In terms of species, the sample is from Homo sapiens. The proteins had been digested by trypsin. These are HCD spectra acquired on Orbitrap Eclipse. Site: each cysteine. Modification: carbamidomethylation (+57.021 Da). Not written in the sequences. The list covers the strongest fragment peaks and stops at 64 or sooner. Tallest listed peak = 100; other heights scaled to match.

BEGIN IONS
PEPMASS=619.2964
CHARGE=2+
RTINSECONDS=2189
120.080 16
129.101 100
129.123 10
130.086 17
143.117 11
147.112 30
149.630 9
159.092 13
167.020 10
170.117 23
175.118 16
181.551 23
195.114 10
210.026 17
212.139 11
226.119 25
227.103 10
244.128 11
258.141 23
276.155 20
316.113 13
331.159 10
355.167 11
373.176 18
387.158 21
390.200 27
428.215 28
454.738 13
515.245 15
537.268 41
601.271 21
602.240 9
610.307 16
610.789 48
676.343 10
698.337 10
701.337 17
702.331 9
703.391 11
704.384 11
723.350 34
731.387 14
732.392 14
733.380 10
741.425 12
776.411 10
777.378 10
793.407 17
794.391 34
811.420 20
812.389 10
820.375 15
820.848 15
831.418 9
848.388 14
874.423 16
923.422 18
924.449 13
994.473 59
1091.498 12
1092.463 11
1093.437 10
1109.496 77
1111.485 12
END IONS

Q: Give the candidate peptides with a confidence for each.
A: KDAEAWFNEK [secure, 99%]

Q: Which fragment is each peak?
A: imm. F 120.080, y1-H2O+ 129.101, y1-NH3+ 130.086, y1+ 147.112, imm. W 159.092, b2-H2O+ 226.119, b2-NH3+ 227.103, b2+ 244.128, y2-H2O+ 258.141, y2+ 276.155, internal-DAE 316.113, y3-NH3+ 373.176, y3+ 390.200, b5+ 515.245, y4+ 537.268, parent-NH3++ 610.789, b6+ 701.337, y5+ 723.350, y6+ 794.391, b7+ 848.388, y7+ 923.422, y8+ 994.473, b9+ 1091.498, y9-NH3+ 1092.463, y9+ 1109.496